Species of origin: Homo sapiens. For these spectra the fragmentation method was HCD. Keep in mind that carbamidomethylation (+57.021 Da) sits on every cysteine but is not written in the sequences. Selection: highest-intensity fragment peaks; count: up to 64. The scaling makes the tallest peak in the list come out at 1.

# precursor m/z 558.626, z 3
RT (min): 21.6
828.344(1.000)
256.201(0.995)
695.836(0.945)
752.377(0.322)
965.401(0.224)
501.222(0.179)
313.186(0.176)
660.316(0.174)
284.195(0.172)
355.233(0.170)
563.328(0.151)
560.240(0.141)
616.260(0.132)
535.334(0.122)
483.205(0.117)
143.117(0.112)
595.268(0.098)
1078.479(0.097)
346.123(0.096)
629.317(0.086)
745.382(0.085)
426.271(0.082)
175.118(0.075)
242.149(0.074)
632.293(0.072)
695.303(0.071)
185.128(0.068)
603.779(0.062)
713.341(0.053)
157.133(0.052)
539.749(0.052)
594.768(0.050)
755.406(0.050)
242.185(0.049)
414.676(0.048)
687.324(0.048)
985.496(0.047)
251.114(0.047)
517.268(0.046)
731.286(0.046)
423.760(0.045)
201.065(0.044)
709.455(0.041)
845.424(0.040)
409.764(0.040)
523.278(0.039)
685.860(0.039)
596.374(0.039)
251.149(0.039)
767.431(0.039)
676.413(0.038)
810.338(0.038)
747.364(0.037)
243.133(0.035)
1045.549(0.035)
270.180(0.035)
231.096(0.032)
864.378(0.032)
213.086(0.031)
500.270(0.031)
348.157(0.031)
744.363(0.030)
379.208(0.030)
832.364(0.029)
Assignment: [+42.0106]-KLALQLHPDRNPDD, very likely, 95%
PTMs: acetylation on the N-terminus
Backbone bonds with an ion: 10 of 13
Order taken from the database: R10-N11, P12-D14
Matched peaks:
ion	m/z
a1	143.12
int(LA-CO)	157.13
int(LA)	185.13
int(PD)	213.09
int(LQ)	242.15
int(LH)	251.15
a2	256.20
b2	284.20
int(ALQ)	313.19
y3	346.12
b3	355.23
int(QLH)	379.21
y7++	414.68
b7++	423.76
int(LALQ)	426.27
y8++	483.21
y9++	539.75
y10-H2O++	594.77
y10-NH3++	595.27
b5	596.37
y10++	603.78
y5	616.26
y11++	660.32
y12-NH3++	687.32
int(PDRNPD)	695.30
y12++	695.84
b6	709.46
y6	731.29
y13++	752.38
y7-H2O	810.34
y7	828.34
y8	965.40
y9	1078.48